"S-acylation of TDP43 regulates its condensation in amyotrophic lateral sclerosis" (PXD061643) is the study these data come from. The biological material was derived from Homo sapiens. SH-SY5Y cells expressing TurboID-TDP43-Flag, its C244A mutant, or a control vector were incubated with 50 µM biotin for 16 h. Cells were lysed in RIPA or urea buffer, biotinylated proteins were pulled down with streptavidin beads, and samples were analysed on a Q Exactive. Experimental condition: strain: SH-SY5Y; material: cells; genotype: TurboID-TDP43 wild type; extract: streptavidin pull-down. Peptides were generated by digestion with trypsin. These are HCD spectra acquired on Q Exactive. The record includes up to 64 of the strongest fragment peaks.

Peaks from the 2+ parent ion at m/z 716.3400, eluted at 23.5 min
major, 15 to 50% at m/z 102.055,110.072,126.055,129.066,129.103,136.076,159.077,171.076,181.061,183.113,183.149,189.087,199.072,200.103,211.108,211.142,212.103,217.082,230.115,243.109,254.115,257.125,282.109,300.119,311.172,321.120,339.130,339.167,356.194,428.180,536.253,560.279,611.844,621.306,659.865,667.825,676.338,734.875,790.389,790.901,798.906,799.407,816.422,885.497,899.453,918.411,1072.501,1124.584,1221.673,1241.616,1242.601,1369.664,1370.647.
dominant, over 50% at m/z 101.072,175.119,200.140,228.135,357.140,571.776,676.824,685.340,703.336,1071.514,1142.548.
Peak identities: 101.072: immonium Q, 175.119: y1, 212.103: b2-H2O, 230.115: b2, 918.411: y8, 1142.548: b11
Candidates:
1) TQGQVPDSLTDDR | 0.40
2) TSNERPGSGQGQGR selected as M+1 | 0.05
3) other | 0.55
Measured neutral mass: 1430.665 Da